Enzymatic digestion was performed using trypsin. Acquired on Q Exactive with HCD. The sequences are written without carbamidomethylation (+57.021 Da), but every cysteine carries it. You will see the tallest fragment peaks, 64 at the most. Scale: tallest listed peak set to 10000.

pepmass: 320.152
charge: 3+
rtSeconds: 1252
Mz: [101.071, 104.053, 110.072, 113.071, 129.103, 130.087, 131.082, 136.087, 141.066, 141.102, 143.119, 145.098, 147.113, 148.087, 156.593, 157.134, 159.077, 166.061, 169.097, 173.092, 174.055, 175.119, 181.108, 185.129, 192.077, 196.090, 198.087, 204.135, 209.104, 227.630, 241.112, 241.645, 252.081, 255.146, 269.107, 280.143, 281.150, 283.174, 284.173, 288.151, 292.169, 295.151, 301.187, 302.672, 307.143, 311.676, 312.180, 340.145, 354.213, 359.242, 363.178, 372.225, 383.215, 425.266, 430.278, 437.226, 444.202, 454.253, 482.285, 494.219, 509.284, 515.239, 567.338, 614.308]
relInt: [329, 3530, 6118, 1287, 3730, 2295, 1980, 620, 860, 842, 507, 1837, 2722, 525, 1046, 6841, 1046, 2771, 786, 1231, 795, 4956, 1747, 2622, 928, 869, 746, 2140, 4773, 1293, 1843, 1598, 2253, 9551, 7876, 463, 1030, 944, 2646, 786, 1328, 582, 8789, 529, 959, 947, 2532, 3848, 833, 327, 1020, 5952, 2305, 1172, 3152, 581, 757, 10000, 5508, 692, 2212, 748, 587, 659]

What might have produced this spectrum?
DM(+15.99)EIAAHR
Reliability: very strong

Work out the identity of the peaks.
175.12: y_1; 312.18: y_2; 156.59: y_2++; 383.22: y_3; 454.25: y_4; 227.63: y_4++; 567.34: y_5; 284.17: y_5++; 295.15: y_2-NH3; 437.23: y_4-NH3; 280.14: AAH internal; 104.05: imm. M; 110.07: imm. H

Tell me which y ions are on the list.
y1, y2, y3, y4 and y5.